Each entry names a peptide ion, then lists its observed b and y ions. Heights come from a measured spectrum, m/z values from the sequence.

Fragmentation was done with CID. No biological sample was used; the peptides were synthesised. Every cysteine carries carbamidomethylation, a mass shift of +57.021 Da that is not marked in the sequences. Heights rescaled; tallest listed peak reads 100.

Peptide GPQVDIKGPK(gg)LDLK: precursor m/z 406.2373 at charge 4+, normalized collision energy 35
147.113 2 y1
155.081 2 b2
260.197 32 y2
283.140 3 b3
338.210 5 y8+++
365.727 1 y5++
369.711 4 b7++
375.224 8 y3
375.905 100 y9+++
378.880 10 b10+++
382.208 4 b4
398.222 2 b8++
414.253 2 y6++
416.575 6 b11+++
442.764 9 y7++
446.748 1 b9++
447.270 4 y11+++
454.917 40 b12+++
488.308 12 y4
489.956 6 y12+++
492.612 3 b13+++
497.235 31 b5
506.811 10 y8++
522.307 4 y13+++
563.353 7 y9++
567.817 1 b10++
610.320 3 b6
620.867 3 y10++

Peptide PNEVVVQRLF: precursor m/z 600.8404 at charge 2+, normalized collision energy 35
212.103 13 b2
279.170 4 y2
341.146 36 b3
435.271 24 y3
440.214 42 b4
461.759 46 b8++
495.293 5 y8++
518.301 82 b9++
539.282 28 b5
552.314 3 y9++
563.330 38 y4
638.351 13 b6
662.398 75 y5
761.467 100 y6
766.409 8 b7
860.535 36 y7
922.510 9 b8
989.578 23 y8
1035.595 3 b9
1103.621 7 y9

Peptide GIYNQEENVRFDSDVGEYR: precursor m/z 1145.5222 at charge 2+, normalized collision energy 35
338.182 14 y2
467.225 1 y3
524.246 5 y4
623.315 100 y5
728.844 8 y12++
738.342 2 y6
793.366 10 y13++
825.374 84 y7
834.363 3 b7
857.887 1 y14++
912.413 2 b16++
921.916 5 y15++
940.401 7 y8
978.938 1 y16++
1047.474 2 b9
1060.469 4 y17++
1087.469 13 y9
1203.575 6 b10
1342.639 1 y11
1350.644 2 b11
1456.682 4 y12
1465.671 92 b12
1552.703 2 b13
1667.730 84 b14
1766.798 5 b15
1823.819 2 b16
1952.862 16 b17

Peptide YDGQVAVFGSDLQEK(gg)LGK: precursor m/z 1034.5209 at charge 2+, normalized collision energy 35
317.218 1 y3
464.178 4 b4
559.356 7 y4
563.246 5 b5
634.283 8 b6
668.349 2 y11++
688.399 10 y5
717.883 4 y12++
733.352 12 b7
753.402 2 y13++
802.936 4 y14++
816.457 5 y6
866.965 1 y15++
876.415 1 b15++
880.420 12 b8
895.476 20 y16++
929.541 15 y7
932.957 1 b16++
937.441 3 b9
952.989 3 y17++
961.468 2 b17++
1024.473 3 b10
1044.568 7 y8
1131.600 14 y9
1139.500 8 b11
1188.622 64 y10
1252.584 3 b12
1335.690 100 y11
1380.643 4 b13
1434.759 28 y12
1505.796 35 y13
1509.686 4 b14
1604.864 8 y14
1751.823 4 b15
1864.908 5 b16

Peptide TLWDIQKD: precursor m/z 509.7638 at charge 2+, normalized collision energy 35
215.139 27 b2
262.140 8 y2
390.198 4 y3
401.218 6 b3
402.698 12 y6++
443.245 11 b7++
459.240 2 y7++
503.282 3 y4
516.245 2 b4
618.309 14 y5
629.329 6 b5
757.388 13 b6
804.389 100 y6
885.483 3 b7

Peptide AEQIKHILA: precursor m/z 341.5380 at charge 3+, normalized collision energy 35
201.087 29 b2
203.139 6 y2
227.145 2 y4++
291.192 2 y5++
329.146 6 b3
347.734 3 y6++
354.195 6 b6++
410.737 35 b7++
411.763 100 y7++
442.230 2 b4
453.282 20 y4
467.279 93 b8++
476.285 38 y8++
581.377 1 y5
707.383 2 b6

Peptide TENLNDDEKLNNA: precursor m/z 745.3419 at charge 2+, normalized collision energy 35
231.098 6 b2
318.141 5 y3
345.140 11 b3
431.225 7 y4
458.225 17 b4
459.712 1 y8++
530.233 3 b9++
559.320 28 y5
572.267 10 b5
573.275 4 y10++
586.775 7 b10++
630.297 40 y11++
643.797 10 b11++
687.294 32 b6
688.362 20 y6
694.818 3 y12++
700.818 100 b12++
802.321 9 b7
803.389 15 y7
918.416 21 y8
931.364 12 b8
1032.459 39 y9
1059.459 11 b9
1145.543 7 y10
1172.543 20 b10
1259.586 12 y11
1286.586 18 b11

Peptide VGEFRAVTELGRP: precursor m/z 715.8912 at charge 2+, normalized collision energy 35
286.140 1 b3
329.193 2 y3
442.277 28 y4
499.791 1 y9++
551.798 2 b10++
571.320 5 y5
573.325 100 y10++
589.309 7 b5
637.846 2 y11++
658.359 74 b12++
660.346 3 b6
666.357 1 y12++
672.367 14 y6
759.415 7 b7
771.436 10 y7
842.473 28 y8
860.462 3 b8
989.505 38 b9
1102.589 8 b10
1159.611 7 b11

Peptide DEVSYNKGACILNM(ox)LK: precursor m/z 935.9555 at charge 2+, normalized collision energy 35
344.145 6 b3
431.177 6 b4
521.275 18 y4
634.359 18 y5
708.284 6 b6
720.871 18 y12++
732.843 24 b13++
747.443 12 y6
764.387 47 y13++
806.361 24 b14++
813.921 59 y14++
836.378 6 b7
878.442 71 y15++
893.400 12 b8
907.474 29 y7
964.437 12 b9
978.511 12 y8
1035.533 100 y9
1163.628 24 y10
1237.552 12 b11
1277.670 29 y11
1350.636 12 b12
1464.679 6 b13
1527.766 6 y13

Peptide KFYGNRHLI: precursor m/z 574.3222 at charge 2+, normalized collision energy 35
245.186 73 y2
248.631 6 b4++
276.171 6 b2
382.245 6 y3
436.741 16 y7++
452.233 16 b7++
496.255 8 b4
508.775 100 b8++
510.275 44 y8++
538.346 32 y4
610.298 2 b5
652.389 2 y5
709.410 15 y6
766.399 10 b6
872.474 56 y7
903.458 6 b7
1019.542 24 y8

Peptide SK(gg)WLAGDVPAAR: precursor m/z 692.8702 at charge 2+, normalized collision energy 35
246.156 4 y2
317.193 3 y3
330.177 24 b2
343.185 2 y7++
378.704 1 y8++
414.246 100 y4
435.246 2 y9++
486.251 2 b8++
513.314 75 y5
516.257 48 b3
528.285 6 y10++
534.777 2 b9++
570.296 7 b10++
605.814 9 b11++
628.341 23 y6
629.341 59 b4
649.354 8 y11++
685.363 60 y7
700.378 23 b5
756.400 84 y8
757.399 35 b6
869.484 62 y9
872.426 19 b7
971.495 73 b8
1055.563 92 y10
1068.547 3 b9
1139.584 4 b10
1210.621 9 b11

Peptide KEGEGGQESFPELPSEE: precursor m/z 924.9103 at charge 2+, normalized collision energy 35
364.135 1 y3
461.188 56 y4
574.272 11 y5
638.278 2 b12++
686.310 3 b7
694.820 3 b13++
703.314 1 y6
743.346 4 b14++
786.862 3 b15++
800.367 78 y7
815.353 8 b8
851.384 27 b16++
902.385 12 b9
947.436 10 y8
1034.468 4 y9
1049.453 90 b10
1146.506 3 b11
1163.510 3 y10
1275.549 14 b12
1388.633 100 b13
1405.612 2 y13
1572.718 1 b15
1591.676 2 y15

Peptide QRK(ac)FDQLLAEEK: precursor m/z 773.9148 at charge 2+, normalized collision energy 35
276.155 16 y2
285.167 1 b2
405.198 13 y3
415.735 4 y7++
423.217 6 b6++
455.272 8 b3
473.248 2 y8++
476.235 32 y4
479.759 17 b7++
536.301 10 b8++
546.782 11 y9++
571.819 11 b9++
589.319 20 y5
602.341 3 b4
631.835 2 y10++
636.341 11 b10++
700.862 11 b11++
702.403 8 y6
717.368 100 b5
830.462 31 y7
845.426 17 b6
945.489 4 y8
958.510 34 b7
1071.595 62 b8
1092.557 5 y9
1142.632 47 b9
1271.674 52 b10
1400.717 31 b11
1418.764 5 y11

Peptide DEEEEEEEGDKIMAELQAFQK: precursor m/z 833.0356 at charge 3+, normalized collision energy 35
245.077 2 b2
275.171 3 y2
311.171 2 y5++
367.713 2 y6++
374.119 6 b3
422.240 16 y3
432.235 4 y7++
467.753 3 y8++
493.277 25 y4
503.162 9 b4
533.273 9 y9++
589.816 6 y10++
621.336 40 y5
632.205 9 b5
653.863 9 y11++
660.242 10 b11++
711.376 7 y12++
716.784 18 b12++
734.420 36 y6
739.887 32 y13++
761.247 21 b6
782.304 24 b13++
804.409 63 y14++
817.822 39 b14++
863.462 32 y7
868.930 6 y15++
882.344 38 b15++
890.290 6 b7
933.451 12 y16++
934.499 39 y8
938.886 48 b16++
997.972 9 y17++
1002.915 34 b17++
1019.332 18 b8
1038.433 71 b18++
1062.494 28 y18++
1065.540 44 y9
1076.354 6 b9
1111.968 30 b19++
1127.015 25 y19++
1175.997 100 b20++
1178.624 6 y10
1191.381 10 b10
1306.719 4 y11
1319.476 17 b11
1421.746 3 y12
1432.560 17 b12
1563.600 7 b13
1634.637 1 b14
1763.680 2 b15